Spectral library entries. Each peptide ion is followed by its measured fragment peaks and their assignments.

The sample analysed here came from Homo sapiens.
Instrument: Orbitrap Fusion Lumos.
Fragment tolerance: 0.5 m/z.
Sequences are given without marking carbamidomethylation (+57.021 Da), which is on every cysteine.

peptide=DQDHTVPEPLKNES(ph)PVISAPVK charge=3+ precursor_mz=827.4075
129.15(97) = y1-18
130.03(31)
136.09(26)
147.06(51) = y1
169.17(35)
183.14(28)
201.06(29)
226.21(27) = b2-18
227.10(22)
244.07(27) = b2
245.15(21)
258.15(23)
339.32(32)
343.26(89) = y3
344.32(21)
414.30(43) = y4
440.13(22)
468.25(26) = a4
496.24(23) = b4
501.33(49) = y5
597.28(55) = b5
614.41(35) = y6
625.60(24)
626.55(24)
652.36(27)
654.54(22)
675.20(23) = y12^2
678.36(64) = b6-18
679.43(35) = b6-18 13C
696.37(100) = b6
697.36(28) = b6 13C
698.51(22)
731.23(40) = y13^2 or y14-98^2
744.87(22)
752.32(21) = b13^2
778.15(27)
778.99(25)
780.36(39) = y14^2
786.85(32) = b14-98^2
789.27(41) = y21^3
794.97(81) = precursor-98^3
795.71(23) = y15-98^2
809.35(21)
810.54(80) = y8
811.53(39) = y8 13C
821.94(39)
844.04(24) = y16-98^2
844.74(28) = y15^2
871.64(21)
877.47(21)
879.53(27) = y9-98
885.50(24)
893.13(56) = y16^2
894.07(37)
902.48(22)
922.54(59) = b8
923.49(32) = b8 13C
942.75(28) = y17^2
970.62(25)
1097.50(26)
1122.72(28)
1123.74(23)
1132.60(29) = b10
1133.58(28)
P(correct): 0.99